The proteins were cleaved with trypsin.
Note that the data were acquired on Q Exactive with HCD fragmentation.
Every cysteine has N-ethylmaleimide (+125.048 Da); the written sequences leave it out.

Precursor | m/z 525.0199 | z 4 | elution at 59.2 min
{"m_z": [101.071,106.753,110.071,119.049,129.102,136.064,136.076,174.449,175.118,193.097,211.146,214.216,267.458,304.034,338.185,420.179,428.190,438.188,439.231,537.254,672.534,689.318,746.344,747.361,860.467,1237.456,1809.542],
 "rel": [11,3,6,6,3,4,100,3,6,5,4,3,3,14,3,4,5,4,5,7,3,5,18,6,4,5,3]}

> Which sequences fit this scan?
HYHVPLLLSQYGYSTYR [99%]

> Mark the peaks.
101.071  imm(Q)
110.071  imm(H)
136.076  imm(Y)
175.118  y1
338.185  y2
420.179  b3-H2O
438.188  b3
439.231  y3
537.254  b4
689.318  y5
746.344  y6
860.467  b7

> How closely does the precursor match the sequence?
We calculate m/z 525.0193, so the error is +1.2 ppm.

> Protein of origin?
5-hydroxyisourate hydrolase (hiuH, Q8XB75), residues 119 to 135.

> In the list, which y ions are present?
y1, y2, y3, y5 and y6.

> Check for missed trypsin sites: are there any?
None present.